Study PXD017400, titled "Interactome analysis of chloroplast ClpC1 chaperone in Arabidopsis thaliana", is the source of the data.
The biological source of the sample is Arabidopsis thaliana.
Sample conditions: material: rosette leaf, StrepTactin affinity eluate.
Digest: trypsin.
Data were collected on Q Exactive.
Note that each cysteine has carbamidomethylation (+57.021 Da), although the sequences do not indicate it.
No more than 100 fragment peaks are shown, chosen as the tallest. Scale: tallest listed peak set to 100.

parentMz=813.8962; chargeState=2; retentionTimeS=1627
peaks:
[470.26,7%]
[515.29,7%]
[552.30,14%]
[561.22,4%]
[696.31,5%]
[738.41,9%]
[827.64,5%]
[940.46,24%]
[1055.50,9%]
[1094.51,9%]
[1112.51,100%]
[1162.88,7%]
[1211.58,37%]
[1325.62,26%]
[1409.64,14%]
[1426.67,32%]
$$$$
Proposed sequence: TVTNVGDSDSVYEIK, 0.99
Formula: C69H111N17O28 | Monoisotopic mass: 1625.7784 Da | Precursor mass error: -0.4 ppm | Bond coverage: 8 of 14 | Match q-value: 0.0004 | Measured neutral mass: 1625.778 Da | Stretches of unproven order: T1-V2, S8-D9, S10-V11, Y12-K15
Fragment matches:
y(4): 552.30
y(6): 738.41
y(8): 940.46
y(9): 1055.50
y(10)-H2O: 1094.51
y(10): 1112.51
y(11): 1211.58
y(12): 1325.62
y(13)-NH3: 1409.64
y(13): 1426.67